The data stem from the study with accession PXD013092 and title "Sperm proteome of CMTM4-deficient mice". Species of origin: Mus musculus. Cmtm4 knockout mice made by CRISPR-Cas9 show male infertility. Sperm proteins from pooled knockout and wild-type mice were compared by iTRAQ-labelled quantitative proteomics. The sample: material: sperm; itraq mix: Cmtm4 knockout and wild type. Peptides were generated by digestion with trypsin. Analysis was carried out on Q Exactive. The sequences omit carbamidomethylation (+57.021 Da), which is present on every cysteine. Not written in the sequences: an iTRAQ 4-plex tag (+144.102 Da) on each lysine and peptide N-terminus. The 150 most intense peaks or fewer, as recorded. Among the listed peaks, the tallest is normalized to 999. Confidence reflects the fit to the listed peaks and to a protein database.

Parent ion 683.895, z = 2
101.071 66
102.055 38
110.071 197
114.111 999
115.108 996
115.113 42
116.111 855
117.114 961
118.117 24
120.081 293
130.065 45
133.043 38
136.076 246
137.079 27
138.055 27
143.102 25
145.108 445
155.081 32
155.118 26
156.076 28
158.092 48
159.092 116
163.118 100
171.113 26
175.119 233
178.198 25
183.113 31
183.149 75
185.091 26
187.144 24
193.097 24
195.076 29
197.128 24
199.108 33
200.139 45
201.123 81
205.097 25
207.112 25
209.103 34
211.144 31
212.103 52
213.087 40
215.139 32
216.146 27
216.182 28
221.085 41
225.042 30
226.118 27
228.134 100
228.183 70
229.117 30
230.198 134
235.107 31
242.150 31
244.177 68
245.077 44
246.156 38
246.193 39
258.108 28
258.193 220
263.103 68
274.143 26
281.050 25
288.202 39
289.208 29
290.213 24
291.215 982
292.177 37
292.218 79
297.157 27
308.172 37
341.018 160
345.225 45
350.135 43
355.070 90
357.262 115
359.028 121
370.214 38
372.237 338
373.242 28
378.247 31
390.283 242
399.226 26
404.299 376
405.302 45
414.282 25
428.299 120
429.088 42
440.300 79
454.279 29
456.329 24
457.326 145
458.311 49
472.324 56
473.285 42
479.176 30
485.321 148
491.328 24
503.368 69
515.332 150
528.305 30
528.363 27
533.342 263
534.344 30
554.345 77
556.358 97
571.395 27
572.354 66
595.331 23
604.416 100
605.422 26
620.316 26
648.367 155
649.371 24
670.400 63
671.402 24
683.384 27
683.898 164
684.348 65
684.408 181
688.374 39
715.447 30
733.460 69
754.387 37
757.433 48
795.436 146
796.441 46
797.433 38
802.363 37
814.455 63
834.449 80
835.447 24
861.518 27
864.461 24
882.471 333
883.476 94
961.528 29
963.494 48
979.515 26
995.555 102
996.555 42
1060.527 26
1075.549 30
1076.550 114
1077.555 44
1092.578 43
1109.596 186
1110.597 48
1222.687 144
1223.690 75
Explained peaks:
291.215: y(1) +K
404.299: y(2) +L
533.342: y(3) +E
648.367: y(4) +D
795.436: y(5) +F
882.471: y(6) +S
995.555: y(7) +I
1109.596: y(8) +N
258.193: b(1) +I
372.237: b(2) +N
485.321: b(3) +I
572.354: b(4) +S
834.449: b(6) +FD
963.494: b(7) +E
515.332: y(3)-H2O
864.461: y(6)-H2O
1092.578: y(8)-NH3
554.345: b(4)-H2O
230.198: a(1)
457.326: a(3)
683.898: p^2+
183.113: int. IS-H2O
200.139: int. NI-CO
201.123: int. IS
207.112: int. SF-CO
228.134: int. NI
235.107: int. SF
245.077: int. DE
263.103: int. FD
350.135: int. SFD
479.176: int. SFDE
102.055: imm. E
120.081: imm. F
145.108: whole tag
114.111: reporter ion
115.108: reporter ion
115.113: reporter ion
116.111: reporter ion
117.114: reporter ion
118.117: reporter ion isotope
292.218: y(1) isotope
373.242: b(2) isotope
405.302: y(2) isotope
534.344: y(3) isotope
649.371: y(4) isotope
796.441: y(5) isotope
835.447: b(6) isotope
883.476: y(6) isotope
996.555: y(7) isotope
1110.597: y(8) isotope
Assignment: INISFDELK (0.99)
Formula: C57[13C]6H103N13[15N]2O18
Calculated mass: 1365.7748 Da
Intensity explained: 64%
Cleavages seen: 8 of 8
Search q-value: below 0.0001
Protein's organism: Mus musculus